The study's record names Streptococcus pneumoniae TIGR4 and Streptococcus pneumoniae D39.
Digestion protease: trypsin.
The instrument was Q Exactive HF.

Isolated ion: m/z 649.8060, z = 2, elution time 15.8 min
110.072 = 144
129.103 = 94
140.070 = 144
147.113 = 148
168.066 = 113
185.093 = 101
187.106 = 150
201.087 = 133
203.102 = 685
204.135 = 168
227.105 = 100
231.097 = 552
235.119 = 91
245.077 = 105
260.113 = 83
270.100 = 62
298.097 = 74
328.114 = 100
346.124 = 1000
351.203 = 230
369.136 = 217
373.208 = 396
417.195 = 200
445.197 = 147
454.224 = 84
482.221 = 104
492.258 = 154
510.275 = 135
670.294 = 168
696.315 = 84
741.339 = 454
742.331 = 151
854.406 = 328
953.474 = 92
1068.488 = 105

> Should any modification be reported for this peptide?
Yes, modified as follows: carbamidomethylation on C7.

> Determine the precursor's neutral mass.
1297.597 Da, which is the difference m/z − 1.00728 multiplied by 2.

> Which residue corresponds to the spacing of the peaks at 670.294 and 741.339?
Measured gap 71.045 versus residue mass 71.037: a match to alanine (A).

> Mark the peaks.
147.113: y1
373.208: y3
510.275: y4
670.294: y5
741.339: y6
854.406: y7
953.474: y8
231.097: b2
346.124: b3
445.197: b4
129.103: y1-H2O
492.258: y4-H2O
328.114: b3-H2O
203.102: a2
417.195: a4
235.119: internal HP
245.077: internal ED
270.100: internal C(+57.02)H-CO
298.097: internal C(+57.02)H
369.136: internal AC(+57.02)H
482.221: internal IAC(+57.02)H
110.072: imm. H

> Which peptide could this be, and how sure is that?
TEDVIAC(+57.02)HPEK
Probability correct: 99%

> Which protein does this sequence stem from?
6-phosphogluconate dehydrogenase, decarboxylating (gnd, A0A0H2ZLA5, Streptococcus pneumoniae), residues 39 to 49.

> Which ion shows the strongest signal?
For m/z 346.124, the assignment is b3: the first 3 residues (TED), charge 1+.

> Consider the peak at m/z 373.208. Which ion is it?
At m/z 373.208: y3, corresponding to the last 3 residues (PEK), charge 1+.